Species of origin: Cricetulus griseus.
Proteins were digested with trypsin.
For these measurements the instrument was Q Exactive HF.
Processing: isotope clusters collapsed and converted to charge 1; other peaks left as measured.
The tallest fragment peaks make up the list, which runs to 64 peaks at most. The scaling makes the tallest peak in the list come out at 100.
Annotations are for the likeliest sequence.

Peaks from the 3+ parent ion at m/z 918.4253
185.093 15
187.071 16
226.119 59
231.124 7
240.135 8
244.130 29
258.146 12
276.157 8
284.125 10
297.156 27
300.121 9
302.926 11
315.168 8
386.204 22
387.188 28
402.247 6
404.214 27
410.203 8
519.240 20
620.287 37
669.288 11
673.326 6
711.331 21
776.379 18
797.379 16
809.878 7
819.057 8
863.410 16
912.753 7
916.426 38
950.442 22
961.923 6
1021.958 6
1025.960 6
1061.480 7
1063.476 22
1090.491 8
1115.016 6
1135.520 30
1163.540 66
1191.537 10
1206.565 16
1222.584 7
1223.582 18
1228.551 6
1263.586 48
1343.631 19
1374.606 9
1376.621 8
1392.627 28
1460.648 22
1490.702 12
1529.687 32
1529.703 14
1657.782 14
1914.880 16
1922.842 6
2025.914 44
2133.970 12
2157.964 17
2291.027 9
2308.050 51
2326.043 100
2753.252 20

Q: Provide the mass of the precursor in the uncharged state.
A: The expression (m/z − 1.00728) × 3 evaluates to 2752.254 Da.

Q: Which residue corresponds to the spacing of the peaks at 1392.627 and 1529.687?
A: The gap equals 137.060 and corresponds to histidine (H), which has a residue mass of 137.059.

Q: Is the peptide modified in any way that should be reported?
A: Yes, it is modified: acetylation on the N-terminus.

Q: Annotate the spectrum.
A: 276.157 y2 +EK, 404.214 y3 +Q, 519.240 y4 +D, 620.287 y5 +T, 776.379 y7 +GV, 863.410 y8 +S, 950.442 y9 +S, 1135.520 y11 +GQ, 1206.565 y12 +A, 1263.586 y13 +G, 1392.627 y14 +E, 1529.687 y15 +H, 1657.782 y16 +K, 1914.880 y19 +GAE, 1021.958 y20++ +Q, 2157.964 y21 +D, 1115.016 y22++ +A, 2326.043 y23 +P, 1163.540 y23++, 185.093 b2 +[Acetyl]-AA, 300.121 b3 +D, 711.331 b7, 1490.702 b14, 809.878 b16++ +GA, 2133.970 b22, 258.146 y2-H2O, 386.204 y3-H2O, 387.188 y3-NH3, 1061.480 y10-NH3, 1374.606 y14-H2O, 2025.914 y20-NH3, 2308.050 y23-H2O, 410.203 b4-H2O, 1343.631 b13-H2O, 1529.703 b15-H2O, 912.753 prec-NH3+++, 2753.252 prec, 187.071 int(AD), 244.130 int(DK), 284.125 int(PAD), 315.168 int(ADK)

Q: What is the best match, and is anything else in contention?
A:
1) [Acetyl]-AADKPADQGAEKHEGAGQSSGVTDQEK (prob. 0.99)

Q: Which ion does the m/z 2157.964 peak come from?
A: You are looking at y21 at m/z 2157.964, which corresponds to the last 21 residues (DQGAEKHEGAGQSSGVTDQEK), charge 1+.